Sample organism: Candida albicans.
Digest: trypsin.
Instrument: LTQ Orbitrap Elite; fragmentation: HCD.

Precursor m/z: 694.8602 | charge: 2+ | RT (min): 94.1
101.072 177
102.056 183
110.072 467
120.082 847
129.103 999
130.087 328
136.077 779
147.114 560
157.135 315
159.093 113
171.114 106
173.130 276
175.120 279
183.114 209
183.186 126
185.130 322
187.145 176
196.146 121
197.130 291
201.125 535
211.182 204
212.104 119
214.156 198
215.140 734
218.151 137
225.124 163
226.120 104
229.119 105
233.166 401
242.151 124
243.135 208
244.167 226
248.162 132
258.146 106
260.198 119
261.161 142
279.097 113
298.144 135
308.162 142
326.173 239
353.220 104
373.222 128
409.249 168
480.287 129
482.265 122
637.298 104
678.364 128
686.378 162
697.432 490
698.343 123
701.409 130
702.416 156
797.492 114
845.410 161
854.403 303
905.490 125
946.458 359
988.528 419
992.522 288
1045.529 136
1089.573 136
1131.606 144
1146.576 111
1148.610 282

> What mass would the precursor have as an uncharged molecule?
It is 1387.706 Da, since (m/z − 1.00728) × 2 gives that value.

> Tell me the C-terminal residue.
Lysine (K)

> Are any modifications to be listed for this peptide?
No, nothing to report.

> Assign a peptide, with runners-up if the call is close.
  ELTVTFTDAYTK (probable)

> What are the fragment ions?
| m/z | ion |
|---|---|
| 102.056 | a1 |
| 120.082 | imm F |
| 129.103 | y1-H2O |
| 130.087 | y1-NH3 |
| 136.077 | imm Y |
| 147.114 | y1 |
| 215.140 | a2 |
| 225.124 | b2-H2O |
| 243.135 | b2 |
| 248.162 | y2 |
| 326.173 | b3-H2O |
| 482.265 | y4 |
| 698.343 | y6 |
| 845.410 | y7 |
| 946.458 | y8 |
| 1045.529 | y9 |
| 1146.576 | y10 |

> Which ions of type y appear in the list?
y1, y2, y4, y6, y7, y8, y9 and y10.